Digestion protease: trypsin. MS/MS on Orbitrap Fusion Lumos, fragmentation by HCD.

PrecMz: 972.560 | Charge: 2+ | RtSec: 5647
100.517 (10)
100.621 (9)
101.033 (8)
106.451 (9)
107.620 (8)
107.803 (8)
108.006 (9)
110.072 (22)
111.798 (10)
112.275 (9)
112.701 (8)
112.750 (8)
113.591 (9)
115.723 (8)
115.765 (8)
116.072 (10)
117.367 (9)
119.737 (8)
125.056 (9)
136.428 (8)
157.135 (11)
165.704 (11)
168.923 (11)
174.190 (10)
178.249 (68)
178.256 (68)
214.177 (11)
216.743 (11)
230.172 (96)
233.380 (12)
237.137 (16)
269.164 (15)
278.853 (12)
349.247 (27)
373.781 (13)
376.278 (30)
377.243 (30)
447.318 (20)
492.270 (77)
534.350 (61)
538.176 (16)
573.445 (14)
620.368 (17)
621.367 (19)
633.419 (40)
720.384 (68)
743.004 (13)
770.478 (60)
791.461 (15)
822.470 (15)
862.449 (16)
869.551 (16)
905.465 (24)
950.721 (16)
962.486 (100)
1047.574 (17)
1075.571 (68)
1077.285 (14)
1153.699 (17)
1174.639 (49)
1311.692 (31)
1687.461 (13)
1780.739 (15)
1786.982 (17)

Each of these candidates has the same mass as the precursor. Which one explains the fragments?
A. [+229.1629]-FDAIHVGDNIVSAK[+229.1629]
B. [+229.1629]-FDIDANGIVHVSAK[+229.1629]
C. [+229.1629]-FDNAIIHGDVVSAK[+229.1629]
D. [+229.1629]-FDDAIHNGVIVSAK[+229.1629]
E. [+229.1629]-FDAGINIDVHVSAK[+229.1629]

The answer is B. The number of matched b and y ions is 7 for A, 15 for B, 7 for C, 8 for D and 11 for E.

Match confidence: 0.99
Fragment assignments: 110.072: immonium H, 230.172: whole tag, 237.137: int(VH), 349.247: a1, 376.278: y1, 377.243: b1, 447.318: y2, 492.270: b2, 534.350: y3, 633.419: y4, 720.384: b4, 770.478: y5, 869.551: y6, 905.465: b6, 962.486: b7, 1047.574: a8, 1075.571: b8, 1153.699: y9, 1174.639: b9, 1311.692: b10